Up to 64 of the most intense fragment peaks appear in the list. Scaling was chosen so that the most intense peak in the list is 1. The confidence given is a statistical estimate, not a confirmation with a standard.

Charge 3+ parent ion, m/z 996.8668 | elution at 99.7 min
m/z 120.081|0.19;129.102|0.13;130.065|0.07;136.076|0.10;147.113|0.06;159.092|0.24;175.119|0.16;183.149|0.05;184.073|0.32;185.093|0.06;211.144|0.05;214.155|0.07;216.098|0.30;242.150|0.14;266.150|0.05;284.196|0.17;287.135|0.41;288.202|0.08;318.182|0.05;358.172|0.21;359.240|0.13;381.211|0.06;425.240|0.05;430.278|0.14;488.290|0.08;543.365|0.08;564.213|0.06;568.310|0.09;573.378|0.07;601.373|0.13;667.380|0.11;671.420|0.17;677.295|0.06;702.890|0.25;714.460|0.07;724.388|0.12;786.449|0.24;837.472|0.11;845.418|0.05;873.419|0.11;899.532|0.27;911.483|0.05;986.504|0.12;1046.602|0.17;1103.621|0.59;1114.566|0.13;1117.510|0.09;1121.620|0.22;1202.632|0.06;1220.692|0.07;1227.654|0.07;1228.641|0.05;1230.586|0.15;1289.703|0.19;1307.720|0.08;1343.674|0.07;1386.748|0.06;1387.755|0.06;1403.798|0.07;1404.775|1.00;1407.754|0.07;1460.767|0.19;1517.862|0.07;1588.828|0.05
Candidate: SQAAPLVDM[Oxidation]MGLIQIPSVGNLITELSFK (0.50) or SQAAPLVDMM[Oxidation]GLIQIPSVGNLITELSFK (0.50)
Protein: Vitellogenin domain-containing protein (apobb.1, A0A8C4GX89); Taxon: Dicentrarchus labrax
Annotation (best match): y1 +K (147.113); y3 +SF (381.211); y6 +TEL (724.388); y7 +I (837.472); y10 +GNL (1121.620); y11 +V (1220.692); y12 +S (1307.720); y13 +P (1404.775); y13^2 (702.890); y14 +I (1517.862); b2 +SQ (216.098); b3 +A (287.135); b4 +A (358.172); b6 +PL (568.310); b7 +V (667.380); b11 (1117.510); b12 +L (1230.586); b13 +I (1343.674); y1-18 (129.102); y12-18 (1289.703); y13-17 (1387.755); y22-17^2 (1202.632); int. PL-28 (183.149); int. PS (185.093); int. PL (211.144); int. IQ-28 (214.155); int. IQ (242.150); int. GLI (284.196); int. PLVD (425.240); imm(F) (120.081)

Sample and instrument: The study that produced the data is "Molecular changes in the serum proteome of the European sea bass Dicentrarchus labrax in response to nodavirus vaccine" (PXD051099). Sample species: Dicentrarchus labrax. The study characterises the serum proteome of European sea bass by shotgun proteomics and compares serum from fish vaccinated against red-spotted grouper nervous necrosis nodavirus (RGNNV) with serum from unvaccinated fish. Experimental condition: material: blood serum. The peptides come from proteins digested with trypsin. Acquisition instrument: Orbitrap Exploris 480.